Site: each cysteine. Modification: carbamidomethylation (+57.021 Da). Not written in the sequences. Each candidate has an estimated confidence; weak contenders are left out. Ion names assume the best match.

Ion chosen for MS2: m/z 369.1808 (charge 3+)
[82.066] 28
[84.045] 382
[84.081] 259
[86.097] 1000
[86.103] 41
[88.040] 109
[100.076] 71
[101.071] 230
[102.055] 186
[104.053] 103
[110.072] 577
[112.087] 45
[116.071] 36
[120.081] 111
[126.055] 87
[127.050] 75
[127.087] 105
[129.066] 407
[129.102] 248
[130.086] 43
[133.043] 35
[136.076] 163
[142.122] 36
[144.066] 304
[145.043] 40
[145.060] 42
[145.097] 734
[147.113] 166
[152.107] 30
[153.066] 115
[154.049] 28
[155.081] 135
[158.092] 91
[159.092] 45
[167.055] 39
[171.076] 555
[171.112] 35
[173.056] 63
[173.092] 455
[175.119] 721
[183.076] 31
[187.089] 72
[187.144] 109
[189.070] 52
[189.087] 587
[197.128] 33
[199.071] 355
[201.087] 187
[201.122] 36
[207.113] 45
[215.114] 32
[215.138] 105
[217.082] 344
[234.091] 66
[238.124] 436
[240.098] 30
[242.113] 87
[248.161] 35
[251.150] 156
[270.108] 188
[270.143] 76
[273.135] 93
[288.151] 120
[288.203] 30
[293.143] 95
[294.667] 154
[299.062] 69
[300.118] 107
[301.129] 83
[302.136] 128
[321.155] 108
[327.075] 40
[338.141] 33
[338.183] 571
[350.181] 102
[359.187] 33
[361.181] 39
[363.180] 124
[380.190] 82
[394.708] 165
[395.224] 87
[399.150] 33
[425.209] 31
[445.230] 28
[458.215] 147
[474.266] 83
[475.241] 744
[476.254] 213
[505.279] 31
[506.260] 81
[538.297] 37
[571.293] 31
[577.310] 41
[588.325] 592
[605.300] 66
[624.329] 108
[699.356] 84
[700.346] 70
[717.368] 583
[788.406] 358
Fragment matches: 84.045 (imm. E-H2O); 86.097 (imm. L/I); 88.040 (imm. D); 102.055 (imm. E); 110.072 (imm. H); 112.087 (imm. R-NH3); 136.076 (imm. Y); 145.097 (internal TA-CO); 155.081 (internal TA-H2O); 158.092 (y1-NH3+); 173.092 (internal TA); 175.119 (y1+); 183.076 (internal AE-H2O); 189.087 (a2+); 199.071 (b2-H2O+); 201.087 (internal AE); 217.082 (b2+); 238.124 (y3++); 251.150 (internal LH); 273.135 (internal HY-CO); 294.667 (y4++); 300.118 (b3-H2O+); 301.129 (internal HY); 302.136 (internal TAE); 321.155 (y2-NH3+); 338.183 (y2+); 350.181 (y5-H2O++); 359.187 (y5++); 363.180 (precursor-H2O+++); 394.708 (y6++); 445.230 (y7++); 458.215 (y3-NH3+); 475.241 (y3+); 571.293 (y4-NH3+); 588.325 (y4+); 699.356 (y5-H2O+); 700.346 (y5-NH3+); 717.368 (y5+); 788.406 (y6+)
Proposed sequence: TDTAELHYR, firm
Molecular formula: C47H72N14O17
Monoisotopic mass: 1104.5200 Da
Mass error: +0.5 ppm
Share of listed intensity explained: 66%
Precursor neutral mass: 1104.521 Da
Residues whose order the peaks leave open: T1-D2

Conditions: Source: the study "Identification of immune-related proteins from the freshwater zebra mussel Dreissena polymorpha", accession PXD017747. The sample was obtained from Dreissena polymorpha. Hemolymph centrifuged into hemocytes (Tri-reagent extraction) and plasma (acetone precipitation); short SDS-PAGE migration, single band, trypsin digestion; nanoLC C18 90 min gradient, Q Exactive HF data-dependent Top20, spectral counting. Digested with trypsin. Measured on Q Exactive HF.